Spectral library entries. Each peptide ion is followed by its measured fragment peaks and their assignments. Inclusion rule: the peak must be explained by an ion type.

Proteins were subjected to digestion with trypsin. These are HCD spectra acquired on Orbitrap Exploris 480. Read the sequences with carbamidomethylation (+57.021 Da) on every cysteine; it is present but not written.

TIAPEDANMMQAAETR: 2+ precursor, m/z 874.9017
732.316|100% "y13²⁺"
187.144|92% "a2"
1463.623|86% "y13"
215.139|80% "b2"
806.382|68% "y7"
1237.528|58% "y11"
1051.464|50% "y9"
937.421|42% "y8"
1122.500|35% "y10"
675.341|35% "y6"
342.129|34% "int(PED)"
547.282|30% "y5"
767.834|30% "y14²⁺"
1366.571|29% "y12"
1534.661|29% "y14"
413.166|28% "int(APED)"
227.102|27% "int(PE)"
276.167|27% "y2"
286.176|20% "b3"
199.107|20% "int(PE-CO)"
476.246|19% "y4"
723.804|17% "y13-NH3²⁺"
405.209|15% "y3"
658.250|12% "int(PEDANM)"
175.119|11% "y1"
169.097|11% "int(AP)"
527.210|10% "int(PEDAN)"
141.102|10% "int(AP-CO)"
723.310|9% "y13-H2O²⁺"
298.139|7% "int(APE)"
759.322|5% "y14-NH3²⁺"
1348.565|5% "y12-H2O"
658.317|4% "y6-NH3"
Confidence: 99%